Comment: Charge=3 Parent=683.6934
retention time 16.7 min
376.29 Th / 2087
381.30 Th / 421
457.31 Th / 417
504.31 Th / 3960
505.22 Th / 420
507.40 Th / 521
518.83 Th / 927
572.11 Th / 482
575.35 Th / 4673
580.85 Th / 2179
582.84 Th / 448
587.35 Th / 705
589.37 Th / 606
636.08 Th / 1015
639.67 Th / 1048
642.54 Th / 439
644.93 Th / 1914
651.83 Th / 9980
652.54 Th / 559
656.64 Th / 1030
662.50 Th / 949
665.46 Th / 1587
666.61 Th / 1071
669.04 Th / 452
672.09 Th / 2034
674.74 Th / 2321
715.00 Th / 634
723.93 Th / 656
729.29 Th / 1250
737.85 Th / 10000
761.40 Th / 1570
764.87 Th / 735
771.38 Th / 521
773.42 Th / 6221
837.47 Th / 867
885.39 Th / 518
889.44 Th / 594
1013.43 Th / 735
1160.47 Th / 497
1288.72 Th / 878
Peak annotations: b10^2 at 737.85; b11^2 at 773.42; y3 at 575.35; y2 at 504.31; b8^2 at 580.85; y1 at 376.29; b9^2 at 644.93; y4 at 761.40; b10-18^2 or b10-17^2 at 729.29; y8^2 at 639.67; b9-18^2 at 636.08; y6^2 at 518.83; b9 at 1288.72; b12^2 or y12-18^2 at 837.47; b7 at 1013.43; y5 at 889.44; b5 at 771.38; b7^2 at 507.40; b6 at 885.39; b8 at 1160.47; y7^2 at 582.84; b4 at 642.54; y4^2 at 381.30; y2+i at 505.22; b2 at 457.31
Assignment: (+229.16)-QVGQENQM(+15.99)QWAQK(+229.16)
Est. probability: 99%
PTMs: a TMT 6/10/11-plex tag on the N-terminus, oxidation on M8 and a TMT 6/10/11-plex tag on K13
Chemical formula: C82[13C]8H143N23[15N]2O27S
Mass error: +3.3 ppm
Organism: Mus musculus
Order taken from the database: Q1-V2, G3-Q4

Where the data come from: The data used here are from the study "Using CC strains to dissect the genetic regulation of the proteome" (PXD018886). The sample analysed here came from Mus musculus. The sample: material: liver; strain: Collaborative Cross inbred strains (mixed); mixed: 10 Collaborative Cross mice of both sexes plus pooled reference channel. Digested with trypsin. MS instrument: Orbitrap Fusion Lumos | fragmentation: CID. Fragment masses are of low resolution, good to about 0.5 m/z.